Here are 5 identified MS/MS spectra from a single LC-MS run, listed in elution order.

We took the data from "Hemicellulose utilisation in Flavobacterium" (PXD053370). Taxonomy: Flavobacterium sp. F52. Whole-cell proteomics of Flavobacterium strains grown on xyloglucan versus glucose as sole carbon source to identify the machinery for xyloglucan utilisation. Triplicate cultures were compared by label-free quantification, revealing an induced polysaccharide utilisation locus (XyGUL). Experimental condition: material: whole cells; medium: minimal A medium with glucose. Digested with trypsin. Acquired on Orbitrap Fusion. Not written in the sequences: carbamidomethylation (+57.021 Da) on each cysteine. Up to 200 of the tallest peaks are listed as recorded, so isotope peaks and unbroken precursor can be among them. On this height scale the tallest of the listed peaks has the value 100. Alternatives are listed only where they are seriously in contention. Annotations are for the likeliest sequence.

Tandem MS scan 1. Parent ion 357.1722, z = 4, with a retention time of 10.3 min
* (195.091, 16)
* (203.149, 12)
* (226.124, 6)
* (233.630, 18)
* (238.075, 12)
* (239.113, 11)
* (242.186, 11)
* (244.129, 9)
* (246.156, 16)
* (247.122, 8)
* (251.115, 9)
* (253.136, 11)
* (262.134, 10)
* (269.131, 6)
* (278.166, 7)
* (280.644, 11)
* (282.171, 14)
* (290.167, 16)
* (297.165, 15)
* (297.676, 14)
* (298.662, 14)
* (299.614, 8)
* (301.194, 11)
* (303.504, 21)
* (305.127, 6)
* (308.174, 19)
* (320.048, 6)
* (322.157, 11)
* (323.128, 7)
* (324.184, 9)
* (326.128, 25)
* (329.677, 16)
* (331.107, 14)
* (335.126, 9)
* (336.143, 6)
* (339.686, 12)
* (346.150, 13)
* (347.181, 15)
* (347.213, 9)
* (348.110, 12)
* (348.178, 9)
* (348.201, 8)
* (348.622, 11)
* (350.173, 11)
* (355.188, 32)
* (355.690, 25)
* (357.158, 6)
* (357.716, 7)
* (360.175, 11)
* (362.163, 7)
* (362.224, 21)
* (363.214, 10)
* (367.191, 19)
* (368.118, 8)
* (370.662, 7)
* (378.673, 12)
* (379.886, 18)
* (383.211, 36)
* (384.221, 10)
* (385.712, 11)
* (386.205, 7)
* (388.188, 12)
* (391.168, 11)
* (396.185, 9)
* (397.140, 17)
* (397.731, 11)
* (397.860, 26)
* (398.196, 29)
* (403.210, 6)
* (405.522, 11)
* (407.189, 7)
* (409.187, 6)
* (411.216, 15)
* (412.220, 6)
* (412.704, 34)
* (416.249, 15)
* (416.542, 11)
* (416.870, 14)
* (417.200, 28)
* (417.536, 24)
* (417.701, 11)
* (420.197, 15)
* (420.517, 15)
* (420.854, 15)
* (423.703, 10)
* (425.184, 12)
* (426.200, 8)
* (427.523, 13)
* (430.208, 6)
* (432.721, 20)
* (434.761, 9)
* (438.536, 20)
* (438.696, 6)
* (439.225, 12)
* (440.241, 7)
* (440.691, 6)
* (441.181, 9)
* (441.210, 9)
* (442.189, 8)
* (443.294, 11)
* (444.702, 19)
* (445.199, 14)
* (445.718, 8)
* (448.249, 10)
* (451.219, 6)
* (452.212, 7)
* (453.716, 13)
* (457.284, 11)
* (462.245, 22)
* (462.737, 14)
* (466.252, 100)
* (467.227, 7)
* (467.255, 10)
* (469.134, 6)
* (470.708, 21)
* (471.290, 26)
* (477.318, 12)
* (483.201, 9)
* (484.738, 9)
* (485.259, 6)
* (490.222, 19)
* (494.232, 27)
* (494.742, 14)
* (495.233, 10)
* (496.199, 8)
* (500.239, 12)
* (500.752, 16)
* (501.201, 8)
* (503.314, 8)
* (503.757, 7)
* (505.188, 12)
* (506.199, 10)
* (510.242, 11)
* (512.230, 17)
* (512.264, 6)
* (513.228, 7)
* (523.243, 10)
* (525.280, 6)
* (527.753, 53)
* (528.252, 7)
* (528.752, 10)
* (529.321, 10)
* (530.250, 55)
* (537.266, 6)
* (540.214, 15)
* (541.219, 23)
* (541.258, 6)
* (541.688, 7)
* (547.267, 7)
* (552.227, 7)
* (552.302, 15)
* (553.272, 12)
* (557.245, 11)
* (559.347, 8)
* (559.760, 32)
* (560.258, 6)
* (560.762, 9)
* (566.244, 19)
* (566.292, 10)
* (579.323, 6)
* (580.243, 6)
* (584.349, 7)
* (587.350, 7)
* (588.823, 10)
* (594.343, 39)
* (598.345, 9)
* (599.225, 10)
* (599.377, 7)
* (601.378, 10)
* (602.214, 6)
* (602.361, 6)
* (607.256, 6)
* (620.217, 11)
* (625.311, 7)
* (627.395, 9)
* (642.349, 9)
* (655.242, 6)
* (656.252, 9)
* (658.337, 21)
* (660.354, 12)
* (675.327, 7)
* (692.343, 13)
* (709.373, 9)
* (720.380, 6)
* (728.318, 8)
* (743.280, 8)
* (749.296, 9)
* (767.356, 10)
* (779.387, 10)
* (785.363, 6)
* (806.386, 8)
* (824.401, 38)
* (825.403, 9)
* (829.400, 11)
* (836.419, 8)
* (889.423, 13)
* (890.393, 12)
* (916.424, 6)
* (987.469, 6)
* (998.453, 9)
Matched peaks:
y2	246.156
y3	383.211
y4	530.250
y5	658.337
y5^2	329.677
y7^2	444.702
y8	987.469
y8^2	494.232
y9^2	559.760
b3	308.174
y4-CH4SO	466.252
y5-CH4SO	594.343
y5-CH4SO^2	297.676
y6-CH4SO	709.373
y6-NH3^2	378.673
y7-CH4SO	824.401
y7-CH4SO^2	412.704
y4-CH4SO isotope	467.255
y9^2 isotope	560.258
y7-CH4SO isotope	825.403
ID: LGHMVDDKM[Oxidation]HAR
Certainty: very likely
PTMs: oxidation on M9
Elemental formula: C58H96N20O18S2
Cleavages seen: 7 of 11
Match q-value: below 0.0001
Order not shown by the fragments: L1-H3, A11-R12

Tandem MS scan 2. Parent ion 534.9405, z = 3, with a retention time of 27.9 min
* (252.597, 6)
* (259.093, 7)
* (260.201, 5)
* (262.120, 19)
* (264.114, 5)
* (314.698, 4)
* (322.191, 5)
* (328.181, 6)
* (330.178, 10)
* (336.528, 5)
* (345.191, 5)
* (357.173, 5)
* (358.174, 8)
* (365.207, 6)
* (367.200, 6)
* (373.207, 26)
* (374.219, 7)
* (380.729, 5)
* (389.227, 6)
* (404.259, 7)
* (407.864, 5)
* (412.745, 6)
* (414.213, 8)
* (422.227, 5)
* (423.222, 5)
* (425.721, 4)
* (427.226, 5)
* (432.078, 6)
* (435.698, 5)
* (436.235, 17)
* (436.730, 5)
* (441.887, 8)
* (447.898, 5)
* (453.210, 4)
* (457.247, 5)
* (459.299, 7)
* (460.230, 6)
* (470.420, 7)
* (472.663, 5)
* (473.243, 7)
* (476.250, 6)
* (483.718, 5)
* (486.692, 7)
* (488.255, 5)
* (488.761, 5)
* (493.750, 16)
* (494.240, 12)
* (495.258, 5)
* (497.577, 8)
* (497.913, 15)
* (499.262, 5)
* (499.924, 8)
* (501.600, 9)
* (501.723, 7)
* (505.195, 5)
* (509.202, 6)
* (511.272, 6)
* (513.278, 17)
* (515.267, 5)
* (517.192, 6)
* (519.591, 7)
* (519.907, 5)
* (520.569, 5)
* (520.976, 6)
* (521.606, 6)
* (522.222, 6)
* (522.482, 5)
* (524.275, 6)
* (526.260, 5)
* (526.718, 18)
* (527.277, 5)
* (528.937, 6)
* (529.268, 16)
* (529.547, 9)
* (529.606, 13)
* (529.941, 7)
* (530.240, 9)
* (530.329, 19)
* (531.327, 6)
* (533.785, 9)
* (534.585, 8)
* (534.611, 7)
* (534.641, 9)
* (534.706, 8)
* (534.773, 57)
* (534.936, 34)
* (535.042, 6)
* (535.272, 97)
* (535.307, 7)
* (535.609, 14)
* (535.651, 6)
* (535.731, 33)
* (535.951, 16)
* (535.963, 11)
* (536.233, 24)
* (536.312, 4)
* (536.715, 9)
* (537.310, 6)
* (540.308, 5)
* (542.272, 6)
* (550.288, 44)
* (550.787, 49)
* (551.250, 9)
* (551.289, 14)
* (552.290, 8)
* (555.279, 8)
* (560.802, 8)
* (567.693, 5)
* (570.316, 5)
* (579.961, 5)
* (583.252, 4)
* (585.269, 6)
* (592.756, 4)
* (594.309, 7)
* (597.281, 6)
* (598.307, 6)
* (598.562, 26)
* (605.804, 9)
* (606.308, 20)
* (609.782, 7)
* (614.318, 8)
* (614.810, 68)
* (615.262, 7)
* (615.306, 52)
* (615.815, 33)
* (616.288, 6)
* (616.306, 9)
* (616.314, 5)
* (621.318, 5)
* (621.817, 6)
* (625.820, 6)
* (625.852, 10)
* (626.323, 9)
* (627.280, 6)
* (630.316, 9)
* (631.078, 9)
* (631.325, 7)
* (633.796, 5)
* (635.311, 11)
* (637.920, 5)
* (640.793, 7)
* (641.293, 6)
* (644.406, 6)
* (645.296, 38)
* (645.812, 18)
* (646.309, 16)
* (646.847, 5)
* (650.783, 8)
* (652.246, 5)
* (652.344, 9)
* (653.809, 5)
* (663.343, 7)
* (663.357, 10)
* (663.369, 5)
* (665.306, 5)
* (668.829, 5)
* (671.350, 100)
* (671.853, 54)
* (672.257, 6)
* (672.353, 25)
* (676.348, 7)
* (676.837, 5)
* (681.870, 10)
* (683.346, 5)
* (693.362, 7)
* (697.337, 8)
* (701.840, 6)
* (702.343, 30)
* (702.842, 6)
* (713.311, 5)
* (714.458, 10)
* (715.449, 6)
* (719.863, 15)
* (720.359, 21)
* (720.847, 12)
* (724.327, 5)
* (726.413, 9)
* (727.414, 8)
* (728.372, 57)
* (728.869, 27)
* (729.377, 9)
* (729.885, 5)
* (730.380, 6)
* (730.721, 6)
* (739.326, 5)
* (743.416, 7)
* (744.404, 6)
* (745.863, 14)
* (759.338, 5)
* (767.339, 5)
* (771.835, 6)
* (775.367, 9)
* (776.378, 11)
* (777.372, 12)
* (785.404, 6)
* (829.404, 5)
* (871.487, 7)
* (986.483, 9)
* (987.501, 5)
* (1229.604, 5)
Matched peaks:
y3	373.207
y7^2	436.235
y8	986.483
y8^2	493.750
y9^2	550.288
y10^2	614.810
y11^2	671.350
y12^2	728.372
b2	262.120
y7-H2O^2	427.226
y10-H2O^2	605.804
b3-NH3	358.174
parent-H2O^3	528.937
parent-NH3^3	529.268
parent^3	534.936
int NIE	357.173
int ENRV	499.262
parent-NH3^3 isotope	529.606
parent-NH3^3 2nd isotope	529.941
y9^2 isotope	550.787
y9^2 2nd isotope	551.289
y11^2 isotope	671.853
y11^2 2nd isotope	672.353
y12^2 isotope	728.869
y12^2 2nd isotope	729.377
y12^2 3rd isotope	729.885
ID: FNIELDENRVPEK
Certainty: near certain
PTMs: none
Elemental formula: C70H111N19O24
Cleavages seen: 7 of 12
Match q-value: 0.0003
Protein: Gliding motility-associated protein GldC (BB050_00818, A0A1G5KC73)
Order not shown by the fragments: E7-V10, P11-K13

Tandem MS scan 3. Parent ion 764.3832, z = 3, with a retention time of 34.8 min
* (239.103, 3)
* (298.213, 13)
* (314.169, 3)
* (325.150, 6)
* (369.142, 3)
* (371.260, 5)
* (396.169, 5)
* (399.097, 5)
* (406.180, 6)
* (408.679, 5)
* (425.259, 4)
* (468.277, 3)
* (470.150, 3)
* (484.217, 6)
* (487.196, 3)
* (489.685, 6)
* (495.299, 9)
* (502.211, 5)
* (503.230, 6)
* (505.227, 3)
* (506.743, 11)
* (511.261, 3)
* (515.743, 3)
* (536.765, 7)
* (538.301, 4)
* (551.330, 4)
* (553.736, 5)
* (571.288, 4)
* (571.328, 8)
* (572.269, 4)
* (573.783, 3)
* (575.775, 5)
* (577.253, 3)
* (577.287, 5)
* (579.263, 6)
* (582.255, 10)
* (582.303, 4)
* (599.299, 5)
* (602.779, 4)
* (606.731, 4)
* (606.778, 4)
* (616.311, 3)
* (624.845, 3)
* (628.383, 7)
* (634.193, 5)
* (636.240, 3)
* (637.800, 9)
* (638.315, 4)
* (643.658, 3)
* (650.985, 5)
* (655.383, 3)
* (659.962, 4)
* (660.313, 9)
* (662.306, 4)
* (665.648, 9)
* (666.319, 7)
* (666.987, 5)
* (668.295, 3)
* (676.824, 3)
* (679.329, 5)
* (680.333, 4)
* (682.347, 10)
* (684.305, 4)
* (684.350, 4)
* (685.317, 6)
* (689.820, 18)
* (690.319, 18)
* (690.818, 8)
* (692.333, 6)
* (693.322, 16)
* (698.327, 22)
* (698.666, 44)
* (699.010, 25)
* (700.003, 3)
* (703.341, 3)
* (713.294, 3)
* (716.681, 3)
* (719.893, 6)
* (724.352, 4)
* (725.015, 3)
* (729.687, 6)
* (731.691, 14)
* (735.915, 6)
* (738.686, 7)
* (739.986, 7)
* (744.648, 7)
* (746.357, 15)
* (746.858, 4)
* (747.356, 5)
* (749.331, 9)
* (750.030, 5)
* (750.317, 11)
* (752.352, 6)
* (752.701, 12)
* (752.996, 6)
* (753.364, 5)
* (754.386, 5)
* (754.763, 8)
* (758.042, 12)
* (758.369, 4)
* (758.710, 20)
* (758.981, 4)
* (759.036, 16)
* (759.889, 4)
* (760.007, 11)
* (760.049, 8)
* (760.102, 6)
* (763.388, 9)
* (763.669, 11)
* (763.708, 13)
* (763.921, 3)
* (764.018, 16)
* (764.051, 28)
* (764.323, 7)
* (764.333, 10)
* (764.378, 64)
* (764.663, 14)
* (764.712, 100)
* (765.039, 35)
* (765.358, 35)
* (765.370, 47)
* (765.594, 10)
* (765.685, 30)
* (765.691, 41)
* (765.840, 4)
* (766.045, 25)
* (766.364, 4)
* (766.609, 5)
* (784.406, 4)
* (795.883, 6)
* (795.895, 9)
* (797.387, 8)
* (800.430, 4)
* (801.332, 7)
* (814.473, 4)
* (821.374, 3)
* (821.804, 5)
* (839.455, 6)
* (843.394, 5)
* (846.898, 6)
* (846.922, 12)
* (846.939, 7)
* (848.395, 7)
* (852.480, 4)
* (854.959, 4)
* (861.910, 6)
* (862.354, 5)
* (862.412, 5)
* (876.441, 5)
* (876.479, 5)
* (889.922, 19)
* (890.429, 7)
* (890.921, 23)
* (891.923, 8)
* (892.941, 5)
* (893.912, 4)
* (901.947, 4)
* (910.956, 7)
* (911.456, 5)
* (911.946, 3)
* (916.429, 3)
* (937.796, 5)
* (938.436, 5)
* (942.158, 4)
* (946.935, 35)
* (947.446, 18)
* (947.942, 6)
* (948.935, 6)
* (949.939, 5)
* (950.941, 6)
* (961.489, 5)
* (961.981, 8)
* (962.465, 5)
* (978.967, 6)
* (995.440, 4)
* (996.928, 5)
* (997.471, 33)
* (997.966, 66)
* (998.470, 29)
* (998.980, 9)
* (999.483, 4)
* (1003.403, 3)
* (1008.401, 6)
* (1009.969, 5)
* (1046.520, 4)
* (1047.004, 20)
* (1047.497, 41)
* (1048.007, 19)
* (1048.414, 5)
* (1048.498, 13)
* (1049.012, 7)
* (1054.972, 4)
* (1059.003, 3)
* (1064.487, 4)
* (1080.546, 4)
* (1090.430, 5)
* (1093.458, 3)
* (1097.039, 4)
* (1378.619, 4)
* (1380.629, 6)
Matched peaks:
y4	577.253
y11	1378.619
y11^2	689.820
y12^2	746.357
y13^2	795.895
y15^2	889.922
y16^2	946.935
y17^2	997.471
y18^2	1047.004
b3	298.213
b8	800.430
y16-NH3^2	938.436
b5-H2O	495.299
b7-NH3	684.350
parent-NH3^3	758.710
y11^2 isotope	690.319
y11^2 2nd isotope	690.818
y12^2 isotope	746.858
y12^2 2nd isotope	747.356
y15^2 isotope	890.429
y17^2 isotope	997.966
y17^2 2nd isotope	998.470
y17^2 3rd isotope	998.980
y18^2 isotope	1047.497
y18^2 2nd isotope	1048.007
ID: VVVTNGMVIPNYSKPDDWEK
Certainty: very likely
PTMs: none
Elemental formula: C103H159N25O32S
Cleavages seen: 8 of 19
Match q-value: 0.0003
Protein: Urocanate hydratase (hutU, A0AAC9GGV1)
Order not shown by the fragments: G6-M7, P10-D16, D17-K20

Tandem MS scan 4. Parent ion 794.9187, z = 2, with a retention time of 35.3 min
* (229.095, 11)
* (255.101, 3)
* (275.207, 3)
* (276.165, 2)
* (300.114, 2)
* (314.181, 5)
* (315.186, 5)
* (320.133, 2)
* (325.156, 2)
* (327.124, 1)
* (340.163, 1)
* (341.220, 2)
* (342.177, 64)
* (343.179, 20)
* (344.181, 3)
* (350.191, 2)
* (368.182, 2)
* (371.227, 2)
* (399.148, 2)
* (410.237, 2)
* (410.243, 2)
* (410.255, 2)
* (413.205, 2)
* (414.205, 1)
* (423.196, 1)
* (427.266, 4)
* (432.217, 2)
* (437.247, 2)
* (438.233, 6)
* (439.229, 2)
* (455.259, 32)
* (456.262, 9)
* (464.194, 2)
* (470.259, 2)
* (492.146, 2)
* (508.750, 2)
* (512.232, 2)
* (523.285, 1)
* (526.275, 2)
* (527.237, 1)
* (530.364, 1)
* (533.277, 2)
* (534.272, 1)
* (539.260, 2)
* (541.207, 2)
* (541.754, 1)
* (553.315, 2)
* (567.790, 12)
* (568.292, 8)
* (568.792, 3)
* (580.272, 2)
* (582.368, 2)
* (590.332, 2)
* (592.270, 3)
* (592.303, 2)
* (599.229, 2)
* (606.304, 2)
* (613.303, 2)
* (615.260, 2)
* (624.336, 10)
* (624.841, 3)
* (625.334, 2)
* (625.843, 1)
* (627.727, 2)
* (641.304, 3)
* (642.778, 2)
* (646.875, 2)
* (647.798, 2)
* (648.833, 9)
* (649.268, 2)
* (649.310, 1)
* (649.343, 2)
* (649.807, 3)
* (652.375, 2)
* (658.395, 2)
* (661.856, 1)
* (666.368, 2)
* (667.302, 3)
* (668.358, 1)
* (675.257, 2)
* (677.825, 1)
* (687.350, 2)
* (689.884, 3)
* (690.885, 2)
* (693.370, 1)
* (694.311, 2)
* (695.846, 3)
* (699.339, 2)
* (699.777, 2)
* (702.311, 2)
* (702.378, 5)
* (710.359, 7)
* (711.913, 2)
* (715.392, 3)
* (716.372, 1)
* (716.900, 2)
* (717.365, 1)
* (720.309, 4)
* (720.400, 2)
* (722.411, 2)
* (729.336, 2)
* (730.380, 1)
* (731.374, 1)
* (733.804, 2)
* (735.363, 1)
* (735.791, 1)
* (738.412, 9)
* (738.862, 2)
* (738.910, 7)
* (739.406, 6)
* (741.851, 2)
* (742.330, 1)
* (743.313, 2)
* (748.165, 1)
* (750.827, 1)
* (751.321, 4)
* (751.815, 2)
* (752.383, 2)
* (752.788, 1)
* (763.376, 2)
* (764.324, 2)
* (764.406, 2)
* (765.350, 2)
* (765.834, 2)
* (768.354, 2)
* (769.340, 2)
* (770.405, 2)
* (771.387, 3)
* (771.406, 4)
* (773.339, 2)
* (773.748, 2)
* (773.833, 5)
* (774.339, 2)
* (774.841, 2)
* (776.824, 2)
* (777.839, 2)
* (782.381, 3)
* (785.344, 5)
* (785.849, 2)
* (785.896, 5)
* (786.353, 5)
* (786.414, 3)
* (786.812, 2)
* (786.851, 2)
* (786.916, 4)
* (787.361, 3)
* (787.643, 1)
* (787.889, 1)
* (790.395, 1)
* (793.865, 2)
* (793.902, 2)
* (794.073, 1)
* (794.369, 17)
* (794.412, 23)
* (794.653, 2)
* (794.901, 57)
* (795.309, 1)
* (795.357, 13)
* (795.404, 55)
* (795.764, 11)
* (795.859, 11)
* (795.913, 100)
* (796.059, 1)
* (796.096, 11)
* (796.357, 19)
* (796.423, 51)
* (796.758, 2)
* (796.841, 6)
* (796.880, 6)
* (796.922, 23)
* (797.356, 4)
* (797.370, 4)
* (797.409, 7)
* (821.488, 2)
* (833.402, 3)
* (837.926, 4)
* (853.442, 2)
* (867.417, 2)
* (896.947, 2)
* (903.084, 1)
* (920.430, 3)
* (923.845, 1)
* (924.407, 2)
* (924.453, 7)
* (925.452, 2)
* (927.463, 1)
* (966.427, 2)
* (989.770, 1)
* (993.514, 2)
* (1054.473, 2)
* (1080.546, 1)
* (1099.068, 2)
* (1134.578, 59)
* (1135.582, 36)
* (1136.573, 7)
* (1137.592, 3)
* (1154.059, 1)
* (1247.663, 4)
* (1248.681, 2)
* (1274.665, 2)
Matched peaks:
y6	580.272
y7	667.302
y8	768.354
y9	867.417
y10	924.453
y12	1134.578
y12^2	567.790
y13	1247.663
y13^2	624.336
b2	229.095
b3	342.177
b4	455.259
b7	722.411
b8	821.488
y5-NH3	432.217
y8-NH3	751.321
b3-NH3	325.156
b4-H2O	437.247
b4-NH3	438.233
a3	314.181
a4	427.266
parent-NH3^2	786.414
int NII	341.220
int IGVT	371.227
b3 isotope	343.179
b3 2nd isotope	344.181
b4 isotope	456.262
y12^2 isotope	568.292
y12^2 2nd isotope	568.792
y13^2 isotope	624.841
parent-NH3^2 isotope	786.916
y10 isotope	925.452
y12 isotope	1135.582
ID: NNIIPIGVTSMSAGSK
Certainty: near certain
PTMs: none
Elemental formula: C67H117N19O23S
Cleavages seen: 8 of 15
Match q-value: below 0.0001
Order not shown by the fragments: P5-I6, M11-K16

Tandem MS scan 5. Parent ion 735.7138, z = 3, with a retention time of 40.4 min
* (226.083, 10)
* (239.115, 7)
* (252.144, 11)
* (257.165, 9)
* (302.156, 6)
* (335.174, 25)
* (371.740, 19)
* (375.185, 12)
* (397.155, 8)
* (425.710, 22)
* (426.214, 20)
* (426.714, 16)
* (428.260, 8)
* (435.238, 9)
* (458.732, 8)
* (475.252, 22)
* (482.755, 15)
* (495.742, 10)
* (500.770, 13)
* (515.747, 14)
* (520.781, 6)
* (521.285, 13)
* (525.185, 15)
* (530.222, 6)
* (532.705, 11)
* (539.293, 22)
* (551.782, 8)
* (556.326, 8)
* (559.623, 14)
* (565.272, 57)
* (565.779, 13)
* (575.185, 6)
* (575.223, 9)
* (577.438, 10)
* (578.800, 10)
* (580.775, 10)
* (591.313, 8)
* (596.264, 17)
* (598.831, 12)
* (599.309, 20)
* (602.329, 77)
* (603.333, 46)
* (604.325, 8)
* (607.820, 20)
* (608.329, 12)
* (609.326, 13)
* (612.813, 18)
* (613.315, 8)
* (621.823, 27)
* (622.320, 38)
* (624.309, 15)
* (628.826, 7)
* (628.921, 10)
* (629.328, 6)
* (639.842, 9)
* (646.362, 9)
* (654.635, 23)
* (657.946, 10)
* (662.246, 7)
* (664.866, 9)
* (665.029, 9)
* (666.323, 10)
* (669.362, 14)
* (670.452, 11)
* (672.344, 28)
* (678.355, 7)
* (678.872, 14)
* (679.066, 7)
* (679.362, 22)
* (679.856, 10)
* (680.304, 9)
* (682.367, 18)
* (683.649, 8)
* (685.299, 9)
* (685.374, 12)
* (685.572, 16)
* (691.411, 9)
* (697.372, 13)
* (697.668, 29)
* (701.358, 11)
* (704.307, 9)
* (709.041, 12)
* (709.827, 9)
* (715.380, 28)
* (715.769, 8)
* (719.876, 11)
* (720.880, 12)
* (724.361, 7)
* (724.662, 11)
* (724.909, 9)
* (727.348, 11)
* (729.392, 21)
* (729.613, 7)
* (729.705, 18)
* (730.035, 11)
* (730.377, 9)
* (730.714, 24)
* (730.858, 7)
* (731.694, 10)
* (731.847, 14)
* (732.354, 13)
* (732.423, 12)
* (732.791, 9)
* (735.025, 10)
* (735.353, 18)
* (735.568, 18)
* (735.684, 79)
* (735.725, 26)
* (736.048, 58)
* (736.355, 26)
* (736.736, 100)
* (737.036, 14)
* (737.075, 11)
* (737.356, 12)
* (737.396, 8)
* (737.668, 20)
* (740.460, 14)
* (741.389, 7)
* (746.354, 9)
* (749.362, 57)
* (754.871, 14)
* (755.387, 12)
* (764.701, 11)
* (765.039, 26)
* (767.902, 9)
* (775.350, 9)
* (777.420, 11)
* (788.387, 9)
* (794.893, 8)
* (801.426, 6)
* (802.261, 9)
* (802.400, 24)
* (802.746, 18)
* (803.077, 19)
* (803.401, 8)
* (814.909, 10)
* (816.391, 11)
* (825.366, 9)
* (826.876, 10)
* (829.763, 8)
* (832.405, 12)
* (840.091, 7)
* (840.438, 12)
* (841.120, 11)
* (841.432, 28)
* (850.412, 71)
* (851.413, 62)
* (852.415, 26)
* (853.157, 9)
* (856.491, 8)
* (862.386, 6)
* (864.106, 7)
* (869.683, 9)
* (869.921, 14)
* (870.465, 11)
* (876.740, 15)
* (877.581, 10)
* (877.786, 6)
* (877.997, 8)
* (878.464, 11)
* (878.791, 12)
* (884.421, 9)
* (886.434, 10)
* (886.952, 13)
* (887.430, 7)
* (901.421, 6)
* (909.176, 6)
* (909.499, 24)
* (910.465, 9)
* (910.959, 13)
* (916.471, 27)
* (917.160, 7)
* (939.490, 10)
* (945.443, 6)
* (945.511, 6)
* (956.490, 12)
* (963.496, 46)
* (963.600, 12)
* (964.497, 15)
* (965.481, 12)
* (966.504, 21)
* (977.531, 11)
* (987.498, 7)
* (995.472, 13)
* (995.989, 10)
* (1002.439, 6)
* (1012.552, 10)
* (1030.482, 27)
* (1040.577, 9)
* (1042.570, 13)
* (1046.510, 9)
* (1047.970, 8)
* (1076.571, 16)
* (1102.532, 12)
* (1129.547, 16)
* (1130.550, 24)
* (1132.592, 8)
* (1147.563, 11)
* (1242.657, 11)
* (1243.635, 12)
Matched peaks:
y3	335.174
y6	602.329
y7	749.362
y7^2	375.185
y8	850.412
y8^2	425.710
y9	963.496
y10	1076.571
y19^2	1046.510
b6	701.358
b7	816.391
b9	1030.482
b9^2	515.747
b10	1129.547
b10^2	565.272
b11	1242.657
b11^2	621.823
b12^2	678.355
b14^2	802.400
b16^2	886.434
y8-H2O	832.405
y15-NH3^2	794.893
b11-H2O^2	612.813
b12-H2O^2	669.362
b13-H2O^2	719.876
a7	788.387
parent-H2O^3	729.705
y8^2 isotope	426.214
y8^2 2nd isotope	426.714
b10^2 isotope	565.779
y6 isotope	603.333
b11-H2O^2 isotope	613.315
b11^2 isotope	622.320
parent-H2O^3 isotope	730.035
y8 isotope	851.413
y8 2nd isotope	852.415
y9 isotope	964.497
ID: IKDGWTDVDVIITM[Oxidation]PAVMGK
Certainty: near certain
PTMs: oxidation on M14
Elemental formula: C98H161N23O30S2
Cleavages seen: 11 of 19
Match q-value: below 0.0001
Order not shown by the fragments: K2-T6, V8-D9, P15-A16, M18-K20